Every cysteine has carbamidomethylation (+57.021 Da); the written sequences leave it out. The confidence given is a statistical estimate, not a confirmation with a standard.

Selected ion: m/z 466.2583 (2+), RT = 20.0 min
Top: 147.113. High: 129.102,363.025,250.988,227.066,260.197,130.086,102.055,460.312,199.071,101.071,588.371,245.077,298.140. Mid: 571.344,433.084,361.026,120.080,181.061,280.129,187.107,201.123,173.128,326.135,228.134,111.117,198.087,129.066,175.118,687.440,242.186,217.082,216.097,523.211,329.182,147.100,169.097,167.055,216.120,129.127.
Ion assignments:
147.113: y1 +K
260.197: y2 +L
460.312: y4 +SL
588.371: y5 +Q
687.440: y6 +V
245.077: b2 +ED
129.102: y1-H2O
130.086: y1-NH3
242.186: y2-H2O
571.344: y5-NH3
227.066: b2-H2O
326.135: b3-H2O
102.055: a1
217.082: a2
173.128: SL-CO internal
198.087: QS-H2O internal
201.123: SL internal
216.097: QS internal
228.134: VQ internal
329.182: QSL internal
101.071: immonium Q
Call: EDVQSLLK
Certainty: 0.99
Calculated monoisotopic mass: 930.5022 Da
Mass error: -0.2 ppm
Intensity explained: 62%
Protein match: FA complementation group D2 L homeolog isoform X1 (fancd2.L, A0A1L8GP71)
Position in protein: 1315-1322
Taxon: Xenopus laevis
Measured neutral mass: 930.502 Da
Stretches of unproven order: E1-D2, S5-L6

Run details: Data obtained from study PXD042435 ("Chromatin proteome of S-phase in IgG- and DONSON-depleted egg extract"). Taxonomy: Xenopus laevis. Sample conditions: material: egg extract replicating chromatin; fraction: band 05. The digestion used trypsin. Instrument = Orbitrap Fusion Lumos.